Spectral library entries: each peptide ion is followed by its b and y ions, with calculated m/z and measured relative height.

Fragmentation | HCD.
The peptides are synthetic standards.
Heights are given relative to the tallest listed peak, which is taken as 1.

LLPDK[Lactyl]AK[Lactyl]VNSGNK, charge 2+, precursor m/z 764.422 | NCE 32
147.113|0.08 = y1
227.175|0.08 = b2
261.156|0.02 = y2
318.177|0.03 = y3
324.228|0.01 = b3
405.209|0.08 = y4
445.241|0.01 = y8^2+
519.252|0.14 = y5
545.299|0.06 = y9^2+
602.812|0.02 = y10^2+
618.321|0.16 = y6
639.371|0.01 = b5
651.338|1.00 = y11^2+
707.880|0.05 = y12^2+
710.408|0.01 = b6
818.437|0.15 = y7
889.474|0.16 = y8
910.524|0.01 = b7
1009.593|0.01 = b8
1089.590|0.07 = y9
1204.617|0.07 = y10
1301.670|0.24 = y11

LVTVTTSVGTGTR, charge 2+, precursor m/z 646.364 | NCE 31
175.119|0.49 = y1
213.160|0.48 = b2
314.207|0.24 = b3
333.188|0.08 = y3
389.706|0.01 = y8^2+
413.276|0.01 = b4
491.257|0.30 = y5
514.324|0.03 = b5
590.326|0.26 = y6
677.358|0.33 = y7
778.405|0.51 = y8
879.453|1.00 = y9
978.521|0.21 = y10
1079.569|0.73 = y11
1178.638|0.03 = y12

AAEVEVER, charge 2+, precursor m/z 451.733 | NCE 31
143.081|0.94 = b2
175.119|0.52 = y1
266.640|0.03 = y4^2+
272.124|0.48 = b3
304.162|0.31 = y2
371.193|0.17 = b4
403.230|0.03 = y3
532.273|0.87 = y4
599.304|0.02 = b6
631.341|1.00 = y5
760.384|0.86 = y6

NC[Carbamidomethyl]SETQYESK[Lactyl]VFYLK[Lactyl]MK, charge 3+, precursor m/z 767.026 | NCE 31
147.113|0.27 = y1
278.153|0.26 = y2
451.246|0.08 = y6^2+
478.269|0.32 = y3
500.780|0.02 = y7^2+
591.353|0.45 = y4
708.876|0.03 = y10^2+
754.417|0.58 = y5
790.407|0.04 = y11^2+
901.485|1.00 = y6
969.482|0.03 = y14^2+
1000.554|0.47 = y7
1200.670|0.11 = y8
1287.702|0.14 = y9
1416.744|0.05 = y10

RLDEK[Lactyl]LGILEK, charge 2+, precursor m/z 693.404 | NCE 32
147.113|1.00 = y1
270.192|0.11 = b2
276.155|0.67 = y2
357.693|0.11 = b5^2+
385.219|0.30 = b3
389.239|0.69 = y3
414.235|0.19 = b6^2+
442.745|0.45 = b7^2+
502.324|0.04 = y4
514.262|0.23 = b4
559.345|0.30 = y5
672.429|0.05 = y6
714.378|0.34 = b5
827.462|0.34 = b6
872.545|0.07 = y7
884.484|0.77 = b7
997.568|0.97 = b8
1001.588|0.12 = y8
1110.652|0.60 = b9
1239.694|0.67 = b10

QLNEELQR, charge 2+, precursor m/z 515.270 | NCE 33
175.119|1.00 = y1
242.150|0.26 = b2
303.178|0.26 = y2
416.262|0.54 = y3
545.304|0.60 = y4
674.347|0.35 = y5

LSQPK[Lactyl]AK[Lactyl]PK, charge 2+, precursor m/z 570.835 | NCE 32
147.113|0.09 = y1
201.123|0.14 = b2
244.166|0.21 = y2
258.163|0.08 = y4^2+
358.221|0.04 = y5^2+
406.747|0.55 = y6^2+
444.282|0.11 = y3
514.293|0.01 = y8^2+
515.319|0.14 = y4
697.388|0.02 = b6
715.435|0.05 = y5
812.488|1.00 = y6
940.546|0.08 = y7
1027.578|0.07 = y8

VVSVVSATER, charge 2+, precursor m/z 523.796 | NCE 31
175.119|0.17 = y1
199.144|0.41 = b2
282.143|0.01 = y5^2+
286.176|0.16 = b3
304.162|0.01 = y2
331.677|0.02 = y6^2+
381.211|0.01 = y7^2+
385.245|0.05 = b4
405.209|0.03 = y3
476.246|0.09 = y4
484.313|0.01 = b5
563.278|0.35 = y5
571.345|0.01 = b6
642.382|0.01 = b7
662.347|0.49 = y6
761.415|0.12 = y7
848.447|1.00 = y8
947.516|0.06 = y9